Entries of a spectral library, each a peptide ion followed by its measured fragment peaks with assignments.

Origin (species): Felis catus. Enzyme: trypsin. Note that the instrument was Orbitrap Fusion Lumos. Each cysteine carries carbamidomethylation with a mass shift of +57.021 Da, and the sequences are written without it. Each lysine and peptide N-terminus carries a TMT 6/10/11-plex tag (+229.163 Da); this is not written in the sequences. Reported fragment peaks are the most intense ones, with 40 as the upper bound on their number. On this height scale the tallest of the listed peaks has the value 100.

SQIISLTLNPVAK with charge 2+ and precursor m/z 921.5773
178.237,18%
230.170,100% = cleaved tag
317.202,14% = b1
345.196,75%
376.275,49% = y1
433.297,74%
445.260,41% = b2
447.312,38% = y2
464.270,25%
492.265,31%
530.349,19% = a3
549.326,12%
558.344,41% = b3
643.433,72% = y4
671.429,31% = b4
718.359,12%
719.363,19%
757.476,25% = y5
758.459,26% = b5
853.533,13% = b6-H2O
870.561,13% = y6
871.543,20% = b6
889.477,13%
912.480,21%
913.061,15% = prec-NH3^2
971.607,27% = y7
972.591,31% = b7
1010.521,17%
1067.665,16% = b8-H2O
1171.722,31% = y9
1195.580,18%
1199.717,35% = b9
1284.805,17% = y10
1349.706,17%
1350.708,27%
1408.675,15%
1409.679,17%
1497.770,17%
1683.843,12%
1684.839,21%
Estimated confidence: high, 99%

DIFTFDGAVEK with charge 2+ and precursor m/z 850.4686
110.071,15%
120.080,19% = Imm-F
136.075,16%
227.101,8%
230.169,100% = cleaved tag
248.179,10%
273.211,14%
345.196,75% = b1
376.274,56% = y1
430.284,25% = a2
433.295,8%
458.279,41% = b2
473.327,16%
505.316,14% = y2
604.383,10% = y3
605.348,23% = b3
688.385,10% = b4-H2O
706.397,13% = b4
732.442,52% = y5
792.373,10%
818.964,14%
841.961,13%
847.468,19% = y6
854.458,11%
968.483,28% = b6
994.531,12% = y7
995.542,16%
1026.517,10%
1095.585,11% = y8
1096.576,25%
1097.550,18%
1119.576,10%
1242.646,8% = y9
1243.651,25%
1325.670,12%
1356.740,10%
1471.751,12%
1542.797,13%
1543.807,23%
1546.805,20%
Estimated confidence: high, 99%

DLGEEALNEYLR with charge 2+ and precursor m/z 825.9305
110.071,11%
136.075,22% = Imm-Y
158.092,10% = y1-NH3
175.118,65% = y1
230.169,65% = cleaved tag
244.092,10% = internal NE
248.180,13%
271.175,16% = y2-NH3
273.211,20%
345.196,100% = b1
430.285,17% = a2
434.238,15% = y3-NH3
451.265,37% = y3
458.279,34% = b2
515.300,15% = b3
600.798,17%
616.348,11% = a4
644.342,45% = b4
694.346,10% = y5
773.383,66% = b5
807.431,10% = y6
816.933,11%
817.414,14% = prec-NH3^2
844.420,87% = b6
878.467,35% = y7
957.502,48% = b7
1007.508,27% = y8
1029.568,9%
1071.545,25% = b8
1136.554,13% = y9
1193.572,50% = y10
1200.585,52% = b9
1306.656,84% = y11
1335.659,9% = a10
1363.650,10% = b10
1421.676,25%
1475.695,13%
1476.709,14%
1492.720,30%
1493.719,96%
Estimated confidence: high, 99%

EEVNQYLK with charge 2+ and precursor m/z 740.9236
110.071,12%
143.118,11%
171.112,14%
175.119,12%
178.237,31%
188.160,8%
230.170,100% = cleaved tag
230.181,8%
248.181,8%
274.188,11%
331.217,13% = a1
345.196,13%
359.213,22% = b1
376.277,58% = y1
400.278,11%
460.258,8% = a2
488.256,27% = b2
489.362,21% = y2
562.356,14%
587.327,17% = b3
652.425,16% = y3
701.367,12% = b4
708.859,10%
719.413,31%
731.916,13% = prec-H2O^2
732.408,12% = prec-NH3^2
823.398,14%
829.426,20% = b5
894.528,14% = y5
919.460,8%
992.489,29% = b6
996.527,9%
999.555,11%
1032.500,14%
1105.573,9% = b7
1122.636,12% = y7
1144.044,8%
1251.682,17%
1322.719,14%
1323.711,32%
Estimated confidence: high, 99%